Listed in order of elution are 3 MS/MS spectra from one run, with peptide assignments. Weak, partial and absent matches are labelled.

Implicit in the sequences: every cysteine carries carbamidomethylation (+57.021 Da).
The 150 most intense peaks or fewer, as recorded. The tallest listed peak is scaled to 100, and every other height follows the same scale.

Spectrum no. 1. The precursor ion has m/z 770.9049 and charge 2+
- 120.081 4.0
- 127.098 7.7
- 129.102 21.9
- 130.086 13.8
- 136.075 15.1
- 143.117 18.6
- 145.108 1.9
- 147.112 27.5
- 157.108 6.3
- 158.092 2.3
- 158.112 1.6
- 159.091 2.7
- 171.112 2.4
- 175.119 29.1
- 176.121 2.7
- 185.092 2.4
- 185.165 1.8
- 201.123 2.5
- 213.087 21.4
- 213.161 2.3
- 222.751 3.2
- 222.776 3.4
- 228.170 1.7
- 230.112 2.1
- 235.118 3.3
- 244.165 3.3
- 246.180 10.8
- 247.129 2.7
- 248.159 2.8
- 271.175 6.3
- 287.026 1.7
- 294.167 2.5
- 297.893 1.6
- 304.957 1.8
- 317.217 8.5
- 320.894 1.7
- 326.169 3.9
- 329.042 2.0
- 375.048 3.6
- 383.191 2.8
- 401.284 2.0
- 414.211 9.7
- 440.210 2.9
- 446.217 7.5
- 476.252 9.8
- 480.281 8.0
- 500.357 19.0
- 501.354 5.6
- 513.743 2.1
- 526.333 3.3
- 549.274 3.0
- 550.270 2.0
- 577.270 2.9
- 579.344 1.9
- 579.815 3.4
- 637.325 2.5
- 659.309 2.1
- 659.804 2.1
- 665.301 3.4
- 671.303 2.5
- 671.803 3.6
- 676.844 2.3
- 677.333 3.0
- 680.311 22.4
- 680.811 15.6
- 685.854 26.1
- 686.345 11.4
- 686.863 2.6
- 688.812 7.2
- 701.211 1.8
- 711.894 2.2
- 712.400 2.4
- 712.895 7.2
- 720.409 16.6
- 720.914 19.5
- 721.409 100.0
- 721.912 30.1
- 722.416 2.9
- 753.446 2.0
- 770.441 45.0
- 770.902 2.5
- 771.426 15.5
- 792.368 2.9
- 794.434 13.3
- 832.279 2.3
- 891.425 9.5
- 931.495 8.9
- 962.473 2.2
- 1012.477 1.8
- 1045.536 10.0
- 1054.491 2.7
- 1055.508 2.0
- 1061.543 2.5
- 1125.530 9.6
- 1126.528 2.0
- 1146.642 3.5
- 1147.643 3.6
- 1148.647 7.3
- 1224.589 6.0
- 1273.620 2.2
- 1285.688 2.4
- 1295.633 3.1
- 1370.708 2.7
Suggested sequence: GLPDLNHSQVYAVK
Reliability: 99%
Competing matches: none close
Marked peaks: y1-H2O+ 129.10; y1-NH3+ 130.09; imm. Y 136.08; a2+ 143.12; y1+ 147.11; b2+ 171.11; y2-H2O+ 228.17; y2+ 246.18; y3+ 317.22; internal-LPD 326.17; b4+ 383.19; internal-PDLN 440.21; y4+ 480.28; internal-PDLNH 577.27; y5+ 579.34; y10++ 579.82; y11++ 637.33; y12-H2O++ 676.84; y12-NH3++ 677.33; y12++ 685.85; prec++ 770.90; y7+ 794.43; y8+ 931.50; b9+ 962.47; y9+ 1045.54; b10+ 1061.54; b11+ 1224.59; b12+ 1295.63; y12+ 1370.71

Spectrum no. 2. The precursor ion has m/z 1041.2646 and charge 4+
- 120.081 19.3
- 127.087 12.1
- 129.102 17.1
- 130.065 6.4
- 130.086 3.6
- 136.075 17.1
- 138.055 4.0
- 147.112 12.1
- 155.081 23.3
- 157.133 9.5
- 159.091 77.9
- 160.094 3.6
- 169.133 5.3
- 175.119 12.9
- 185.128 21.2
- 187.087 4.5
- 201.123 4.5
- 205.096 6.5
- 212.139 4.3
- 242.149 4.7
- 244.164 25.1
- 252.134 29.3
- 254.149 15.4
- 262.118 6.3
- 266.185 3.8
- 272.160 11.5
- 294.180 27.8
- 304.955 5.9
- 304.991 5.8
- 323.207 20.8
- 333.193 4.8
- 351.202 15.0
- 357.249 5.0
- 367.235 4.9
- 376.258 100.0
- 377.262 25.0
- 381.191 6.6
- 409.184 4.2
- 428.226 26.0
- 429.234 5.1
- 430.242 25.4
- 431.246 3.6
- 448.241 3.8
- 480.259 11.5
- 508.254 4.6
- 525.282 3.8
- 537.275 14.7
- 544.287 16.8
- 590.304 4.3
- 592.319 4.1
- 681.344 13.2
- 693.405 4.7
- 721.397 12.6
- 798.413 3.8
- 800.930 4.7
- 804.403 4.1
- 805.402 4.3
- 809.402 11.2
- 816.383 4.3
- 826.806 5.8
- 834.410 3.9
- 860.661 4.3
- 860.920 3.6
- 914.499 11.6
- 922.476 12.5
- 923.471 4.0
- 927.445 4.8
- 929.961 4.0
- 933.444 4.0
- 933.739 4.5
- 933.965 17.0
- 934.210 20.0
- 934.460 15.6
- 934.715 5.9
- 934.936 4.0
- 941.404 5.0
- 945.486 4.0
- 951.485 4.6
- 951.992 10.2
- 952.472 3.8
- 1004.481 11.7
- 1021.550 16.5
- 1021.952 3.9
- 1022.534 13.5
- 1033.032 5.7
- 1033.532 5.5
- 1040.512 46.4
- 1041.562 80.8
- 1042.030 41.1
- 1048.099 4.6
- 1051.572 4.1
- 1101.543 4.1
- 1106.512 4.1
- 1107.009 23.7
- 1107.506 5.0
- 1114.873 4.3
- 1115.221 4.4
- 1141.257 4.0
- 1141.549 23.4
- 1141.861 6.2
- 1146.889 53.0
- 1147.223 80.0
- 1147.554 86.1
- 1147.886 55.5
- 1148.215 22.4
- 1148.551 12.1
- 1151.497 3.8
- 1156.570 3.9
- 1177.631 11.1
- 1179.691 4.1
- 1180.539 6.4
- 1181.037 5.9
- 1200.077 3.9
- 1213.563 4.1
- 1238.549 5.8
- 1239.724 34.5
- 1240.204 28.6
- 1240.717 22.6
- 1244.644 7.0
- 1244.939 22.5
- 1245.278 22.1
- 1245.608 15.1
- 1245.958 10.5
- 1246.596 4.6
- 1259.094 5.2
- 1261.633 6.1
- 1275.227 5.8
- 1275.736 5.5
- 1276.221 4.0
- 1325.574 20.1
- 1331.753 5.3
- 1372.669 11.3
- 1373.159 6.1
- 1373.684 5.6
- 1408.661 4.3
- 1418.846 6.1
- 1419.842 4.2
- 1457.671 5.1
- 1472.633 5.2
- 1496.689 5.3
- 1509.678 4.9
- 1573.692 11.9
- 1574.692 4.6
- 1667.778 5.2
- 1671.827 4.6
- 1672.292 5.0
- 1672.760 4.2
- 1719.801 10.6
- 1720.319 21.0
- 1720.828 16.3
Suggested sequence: LAWGPPVPPMSLGGEGDRPSLTLYSCGGEGVVLQHNPWK via the M+3 peak
Reliability: 90%
Competing matches: none close
Marked peaks: y1-H2O+ 129.10; y1-NH3+ 130.09; imm. Y 136.08; y1+ 147.11; a2+ 157.13; imm. W 159.09; imm. W isotope 160.09; b2+ 185.13; internal-GPP 252.13; internal-PPV 294.18; y2+ 333.19; internal-GPPV 351.20; b4+ 428.23; b4+ isotope 429.23; y3+ 430.24; y3+ isotope 431.25; b5+ 525.28; y4+ 544.29; y5+ 681.34; a7+ 693.41; b7+ 721.40; y6+ 809.40; y15++ 834.41; y7+ 922.48; y8+ 1021.55; prec++++ 1040.51; y32+++ 1146.89; y32+++ isotope 1147.22; y32+++ 2nd isotope 1147.55; y32+++ 3rd isotope 1147.89; b23-NH3++ 1156.57; y10+ 1177.63; y15+ 1667.78; y32++ 1719.80

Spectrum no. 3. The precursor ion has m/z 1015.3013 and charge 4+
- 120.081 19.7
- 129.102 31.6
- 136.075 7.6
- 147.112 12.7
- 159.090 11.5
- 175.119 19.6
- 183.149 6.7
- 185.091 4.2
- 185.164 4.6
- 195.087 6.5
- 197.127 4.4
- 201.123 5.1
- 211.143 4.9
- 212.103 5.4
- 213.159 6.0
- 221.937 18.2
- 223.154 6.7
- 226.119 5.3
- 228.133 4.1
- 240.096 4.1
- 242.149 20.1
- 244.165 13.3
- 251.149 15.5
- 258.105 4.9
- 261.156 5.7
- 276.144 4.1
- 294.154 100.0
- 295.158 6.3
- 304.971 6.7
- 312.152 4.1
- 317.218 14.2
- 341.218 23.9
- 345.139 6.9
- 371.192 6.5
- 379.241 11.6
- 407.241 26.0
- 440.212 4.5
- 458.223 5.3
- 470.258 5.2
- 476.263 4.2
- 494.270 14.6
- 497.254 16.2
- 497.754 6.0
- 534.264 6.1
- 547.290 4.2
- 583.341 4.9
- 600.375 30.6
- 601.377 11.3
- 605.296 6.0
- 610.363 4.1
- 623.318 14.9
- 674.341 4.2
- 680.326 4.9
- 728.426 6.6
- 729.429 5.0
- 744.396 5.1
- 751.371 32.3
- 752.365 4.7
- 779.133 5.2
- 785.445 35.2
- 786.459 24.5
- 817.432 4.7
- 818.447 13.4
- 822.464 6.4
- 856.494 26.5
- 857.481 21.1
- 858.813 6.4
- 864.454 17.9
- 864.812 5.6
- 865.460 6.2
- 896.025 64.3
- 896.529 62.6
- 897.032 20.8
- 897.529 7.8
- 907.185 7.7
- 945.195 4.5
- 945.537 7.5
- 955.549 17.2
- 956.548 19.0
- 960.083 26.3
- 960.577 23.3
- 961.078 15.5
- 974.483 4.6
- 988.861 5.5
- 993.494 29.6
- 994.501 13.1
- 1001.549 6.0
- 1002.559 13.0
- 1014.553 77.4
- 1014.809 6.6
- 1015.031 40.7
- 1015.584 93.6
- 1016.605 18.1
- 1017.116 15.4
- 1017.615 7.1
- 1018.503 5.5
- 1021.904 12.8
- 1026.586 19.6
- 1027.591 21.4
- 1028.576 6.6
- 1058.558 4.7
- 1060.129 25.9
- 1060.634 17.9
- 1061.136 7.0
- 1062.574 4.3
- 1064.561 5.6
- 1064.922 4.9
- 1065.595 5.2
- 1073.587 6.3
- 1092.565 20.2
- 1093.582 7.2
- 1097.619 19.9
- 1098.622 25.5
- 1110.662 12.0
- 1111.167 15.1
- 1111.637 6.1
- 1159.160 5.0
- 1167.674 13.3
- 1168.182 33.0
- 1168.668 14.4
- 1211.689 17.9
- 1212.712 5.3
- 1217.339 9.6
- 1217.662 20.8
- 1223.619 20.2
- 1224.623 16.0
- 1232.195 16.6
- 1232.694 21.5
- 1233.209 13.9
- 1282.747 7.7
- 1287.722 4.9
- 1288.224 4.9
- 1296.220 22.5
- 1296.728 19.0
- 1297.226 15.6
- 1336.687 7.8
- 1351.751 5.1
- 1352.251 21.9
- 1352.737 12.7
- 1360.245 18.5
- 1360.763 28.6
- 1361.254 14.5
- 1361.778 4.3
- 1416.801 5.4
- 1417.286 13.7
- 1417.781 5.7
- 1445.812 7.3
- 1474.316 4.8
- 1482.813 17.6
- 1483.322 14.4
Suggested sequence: VGHLSEGAIEVMIQ[Deamidated]QENTSIKPILQVINIRPISTGNR via the M+2 peak
Reliability: 35%
Competing matches: VGHLSEGAIEVMIQQENTSIKPILQVINIRPISTGNR via the M+3 peak (prob. 20%); VGHLSEGAIEVMIQQ[Deamidated]ENTSIKPILQVINIRPISTGNR via the M+2 peak (prob. 15%); VGHLSEGAIEVMIQQEN[Deamidated]TSIKPILQVINIRPISTGNR via the M+2 peak (prob. 15%)
The extra dalton could be deamidation or an isotope peak.
Marked peaks (first sequence): a2+ 129.10; y1+ 175.12; internal-PI-CO 183.15; internal-VI-CO 185.16; internal-GH 195.09; internal-LS 201.12; internal-PI 211.14; internal-VI 213.16; internal-HL-CO 223.15; internal-QV 228.13; internal-LQ 242.15; internal-HL 251.15; internal-Q[Deamidated]Q 258.11; b3-H2O+ 276.14; b3+ 294.15; b3+ isotope 295.16; internal-LQV 341.22; internal-ENT 345.14; internal-IQ[Deamidated]Q 371.19; a4+ 379.24; b4+ 407.24; b5-H2O+ 476.26; b5+ 494.27; b10++ 497.25; b10++ isotope 497.75; y5+ 534.26; b6-H2O+ 605.30; b6+ 623.32; b7+ 680.33; y7+ 744.40; b8+ 751.37; b9+ 864.45; b9+ isotope 865.46; y16++ 896.03; y16++ isotope 896.53; y16++ 2nd isotope 897.03; y16++ 3rd isotope 897.53; y25+++ 945.20; y25+++ isotope 945.54; y17++ 960.08; y17++ isotope 960.58; y17++ 2nd isotope 961.08; y26+++ 988.86; b10+ 993.49; b10+ isotope 994.50; y27+++ 1021.90; y19++ 1060.13; y19++ isotope 1060.63; y19++ 2nd isotope 1061.14; y28+++ 1064.92; b11+ 1092.57; y20++ 1110.66; y20++ isotope 1111.17; y21-NH3++ 1159.16; y21++ 1167.67; y21++ isotope 1168.18; y33+++ 1217.34; b12+ 1223.62; b12+ isotope 1224.62; y22++ 1232.20; y22++ isotope 1232.69; y23-NH3++ 1287.72; y23-NH3++ isotope 1288.22; y23++ 1296.22; y23++ isotope 1296.73; y23++ 2nd isotope 1297.23; b13+ 1336.69; y24-H2O++ 1351.75; y24-NH3++ 1352.25; prec+++ 1352.74; y24++ 1360.76; y24++ isotope 1361.25; y25++ 1417.29; y25++ isotope 1417.78; y26-NH3++ 1474.32; y26++ 1482.81; y26++ isotope 1483.32

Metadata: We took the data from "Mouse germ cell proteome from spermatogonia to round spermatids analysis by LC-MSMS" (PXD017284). Source species: Mus musculus. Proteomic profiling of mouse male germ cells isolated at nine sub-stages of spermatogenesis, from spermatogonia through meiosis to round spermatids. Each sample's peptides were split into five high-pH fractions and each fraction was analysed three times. The sample: material: male germ cells; fraction: fraction 5. Enzyme: trypsin. Data were collected with HCD fragmentation on Q Exactive HF.